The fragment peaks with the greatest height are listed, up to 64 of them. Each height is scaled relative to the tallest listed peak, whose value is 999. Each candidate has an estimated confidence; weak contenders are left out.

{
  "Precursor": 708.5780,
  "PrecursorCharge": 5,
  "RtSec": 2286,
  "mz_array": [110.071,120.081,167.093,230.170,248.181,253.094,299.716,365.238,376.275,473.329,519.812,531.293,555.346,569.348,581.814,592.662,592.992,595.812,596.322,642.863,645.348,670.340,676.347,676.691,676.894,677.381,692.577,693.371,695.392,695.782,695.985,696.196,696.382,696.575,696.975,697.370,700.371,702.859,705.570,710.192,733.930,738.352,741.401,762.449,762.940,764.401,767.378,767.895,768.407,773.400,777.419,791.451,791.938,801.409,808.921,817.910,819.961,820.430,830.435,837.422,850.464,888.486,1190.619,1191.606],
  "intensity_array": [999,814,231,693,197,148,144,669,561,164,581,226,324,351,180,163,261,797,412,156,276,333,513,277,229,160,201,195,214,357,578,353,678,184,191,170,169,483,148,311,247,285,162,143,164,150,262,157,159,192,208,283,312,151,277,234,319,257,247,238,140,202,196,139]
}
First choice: [TMT6plex]-LVRPEVDVM[Oxidation]C[Carbamidomethyl]TAFH[Carbamidomethyl]DNEETFLK[TMT6plex]K[TMT6plex] (very low); else [TMT6plex]-LVRPEVDVM[Oxidation]C[Carbamidomethyl]TAFHDNE[Carbamidomethyl]ETFLK[TMT6plex]K[TMT6plex] (very low); else [TMT6plex]-LVRPEVDVM[Oxidation]C[Carbamidomethyl]TAFHDNEE[Carbamidomethyl]TFLK[TMT6plex]K[TMT6plex] (very low)
Same sequence; the site is what is uncertain.
Neutral mass: 3537.854 Da
Peak labels (top candidate): 376.28 is y1; 733.93 is y8++; 791.45 is y9++; 888.49 is y10++; 592.66 is y10+++; 801.41 is y15+++; 299.72 is b3++; 519.81 is b7++; 569.35 is b8++; 642.86 is b9++; 773.40 is b11++; 808.92 is b12++; 764.40 is b11-H2O++; 695.78 is prec-CH4SO^5; 110.07 is immonium H; 120.08 is immonium F; 230.17 is whole tag; 592.99 is y10+++ M+1; 695.99 is prec-CH4SO^5 M+1

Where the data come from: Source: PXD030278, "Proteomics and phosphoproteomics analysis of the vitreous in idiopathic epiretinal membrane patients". Sample from Homo sapiens. Experimental condition: material: vitreous humor. Proteins were proteolysed with trypsin. The mass spectrometer used was Orbitrap Exploris 480, with HCD as the fragmentation method.